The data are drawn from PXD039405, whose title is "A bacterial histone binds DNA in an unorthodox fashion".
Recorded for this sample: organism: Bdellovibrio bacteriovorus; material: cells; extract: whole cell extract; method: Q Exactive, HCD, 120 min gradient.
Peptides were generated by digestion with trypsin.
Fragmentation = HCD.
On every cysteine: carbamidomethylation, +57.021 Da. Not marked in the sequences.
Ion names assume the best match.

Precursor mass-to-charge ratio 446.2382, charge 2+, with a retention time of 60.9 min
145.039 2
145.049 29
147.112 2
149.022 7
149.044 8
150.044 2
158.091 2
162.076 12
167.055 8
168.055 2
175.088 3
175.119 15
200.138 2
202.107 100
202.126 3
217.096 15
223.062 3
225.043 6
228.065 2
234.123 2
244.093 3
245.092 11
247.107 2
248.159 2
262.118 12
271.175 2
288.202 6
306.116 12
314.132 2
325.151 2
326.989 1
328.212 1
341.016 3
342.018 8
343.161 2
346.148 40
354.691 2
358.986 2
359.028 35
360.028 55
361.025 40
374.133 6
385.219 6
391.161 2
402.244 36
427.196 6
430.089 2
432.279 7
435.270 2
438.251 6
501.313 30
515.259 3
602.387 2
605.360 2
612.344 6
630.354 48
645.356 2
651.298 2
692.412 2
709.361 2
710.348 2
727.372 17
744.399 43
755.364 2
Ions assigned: 630.35 y5, 744.40 y6, 402.24 y3, 501.31 y4, 727.37 y6-NH3, 175.12 y1, 262.12 b2, 245.09 b2-NH3, 385.22 y3-NH3, 612.34 y5-H2O, 288.20 y2, 374.13 b3-NH3, 234.12 a2, 391.16 b3, 343.16 NEV internal, 271.18 y2-NH3, 325.15 NEV-H2O internal, 158.09 y1-NH3
Proposed sequence: FNEVNIR
Match confidence: 0.99
Formula: C39H62N12O12
Monoisotopic mass: 890.4610 Da
Precursor error: +0.9 ppm
Backbone bonds with an ion: 6 of 6
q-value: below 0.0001
From protein: NADH-quinone oxidoreductase subunit K (nuoK, Q6MGN5)
Species: Bdellovibrio bacteriovorus
Measured neutral mass: 890.462 Da
Order taken from the database: none